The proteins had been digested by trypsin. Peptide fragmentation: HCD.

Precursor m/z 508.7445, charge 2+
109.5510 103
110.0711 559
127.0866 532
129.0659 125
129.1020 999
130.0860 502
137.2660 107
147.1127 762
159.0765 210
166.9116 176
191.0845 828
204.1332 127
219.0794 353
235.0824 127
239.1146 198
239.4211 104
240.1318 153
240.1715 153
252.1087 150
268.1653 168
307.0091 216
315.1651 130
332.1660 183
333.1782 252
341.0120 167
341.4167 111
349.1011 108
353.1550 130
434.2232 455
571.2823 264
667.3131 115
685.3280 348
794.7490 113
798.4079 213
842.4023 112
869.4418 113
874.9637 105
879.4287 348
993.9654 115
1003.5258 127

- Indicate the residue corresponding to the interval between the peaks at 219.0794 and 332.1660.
  A residue mass of 113.0841, that of leucine or isoleucine (L/I), matches the observed gap of 113.0866.

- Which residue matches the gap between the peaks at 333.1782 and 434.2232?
  gap=101.0450; residue=threonine (T); residue mass=101.0477

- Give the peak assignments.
  y1 +K at 147.1127, y3 +GE at 333.1782, y4 +T at 434.2232, y5 +H at 571.2823, y6 +N at 685.3280, y7 +I at 798.4079, y8 +A at 869.4418, b2 +M(ox)A at 219.0794, b3 +I at 332.1660, y1-H2O at 129.1020, y1-NH3 at 130.0860, y3-H2O at 315.1651, y6-H2O at 667.3131, b3-CH4SO at 268.1653, a2 at 191.0845, TG internal at 159.0765, HT internal at 239.1146, NH internal at 252.1087, NHT internal at 353.1550, Imm-H at 110.0711

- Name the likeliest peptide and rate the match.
  M(ox)AINHTGEK [near certain]

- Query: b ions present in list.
  b2 and b3.

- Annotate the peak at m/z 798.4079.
  Identity of m/z 798.4079: y7 - the last 7 residues (INHTGEK), charge 1+.

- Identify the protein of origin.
  Serine-protein kinase ATM (ATM, Q13315), residues 1657 to 1665.

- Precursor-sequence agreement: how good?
  That is an error of -1.2 ppm, since the calculated m/z is 508.7451.